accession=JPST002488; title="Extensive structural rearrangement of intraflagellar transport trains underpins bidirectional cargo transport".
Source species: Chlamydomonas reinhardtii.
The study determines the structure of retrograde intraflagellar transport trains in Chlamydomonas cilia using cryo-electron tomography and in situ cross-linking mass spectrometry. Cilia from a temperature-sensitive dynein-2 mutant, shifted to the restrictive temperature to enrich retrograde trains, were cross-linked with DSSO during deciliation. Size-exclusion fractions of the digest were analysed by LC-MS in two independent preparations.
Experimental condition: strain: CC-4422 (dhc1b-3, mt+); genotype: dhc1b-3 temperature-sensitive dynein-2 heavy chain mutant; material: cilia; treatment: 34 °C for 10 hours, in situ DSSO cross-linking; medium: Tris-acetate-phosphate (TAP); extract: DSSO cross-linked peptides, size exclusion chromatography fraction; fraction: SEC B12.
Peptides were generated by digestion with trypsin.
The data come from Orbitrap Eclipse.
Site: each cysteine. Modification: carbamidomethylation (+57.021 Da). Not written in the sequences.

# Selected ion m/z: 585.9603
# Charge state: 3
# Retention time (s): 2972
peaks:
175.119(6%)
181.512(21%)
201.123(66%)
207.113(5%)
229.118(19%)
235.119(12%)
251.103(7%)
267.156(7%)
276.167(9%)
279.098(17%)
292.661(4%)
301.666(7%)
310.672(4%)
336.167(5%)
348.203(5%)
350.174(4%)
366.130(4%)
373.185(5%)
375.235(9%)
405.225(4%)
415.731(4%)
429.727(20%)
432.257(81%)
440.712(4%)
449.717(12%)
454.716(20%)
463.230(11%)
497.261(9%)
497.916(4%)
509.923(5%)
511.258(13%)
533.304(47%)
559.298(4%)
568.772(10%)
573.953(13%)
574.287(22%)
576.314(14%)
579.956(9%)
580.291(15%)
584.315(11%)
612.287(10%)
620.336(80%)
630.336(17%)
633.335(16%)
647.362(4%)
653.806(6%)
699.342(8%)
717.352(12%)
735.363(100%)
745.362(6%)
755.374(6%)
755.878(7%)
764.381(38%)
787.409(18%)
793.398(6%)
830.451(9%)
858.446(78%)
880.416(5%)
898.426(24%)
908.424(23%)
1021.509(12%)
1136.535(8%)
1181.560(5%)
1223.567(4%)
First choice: DLPHLGPGAYDSTGVTR, probability 0.99
Mods: none; Monoisotopic mass: 1754.8588 Da; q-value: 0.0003; Protein: Uncharacterized protein (CHLRE_12g486700v5, A0A2K3D2E6); Order not shown by the fragments: D1-L2, P3-H4, P7-G8
Explained peaks:
  175.119 y(1)
  201.123 a(2)
  229.118 b(2)
  235.119 int. PH
  251.103 int. YD-CO
  267.156 y(5)++
  276.167 y(2)
  279.098 int. YD
  301.666 y(6)-H2O++
  310.672 y(6)++
  348.203 int. LPH
  366.130 int. YDS
  375.235 y(3)
  405.225 int. PHLG
  429.727 b(9)++
  432.257 y(4)
  440.712 y(8)-H2O++
  449.717 y(8)++
  463.230 b(4)
  509.923 y(15)+++
  511.258 b(10)++
  533.304 y(5)
  559.298 int. PHLGPG
  568.772 b(11)++
  576.314 b(5)
  579.956 prec-H2O+++
  580.291 prec-H2O+++ M+1
  612.287 b(12)++
  620.336 y(6)
  633.335 b(6)
  653.806 b(13)-H2O++
  717.352 y(7)-H2O
  735.363 y(7)
  755.374 y(15)-H2O++
  755.878 y(15)-H2O++ M+1
  764.381 y(15)++
  787.409 b(8)
  830.451 a(9)
  858.446 b(9)
  880.416 y(8)-H2O
  898.426 y(8)
  1021.509 b(10)
  1136.535 b(11)
  1223.567 b(12)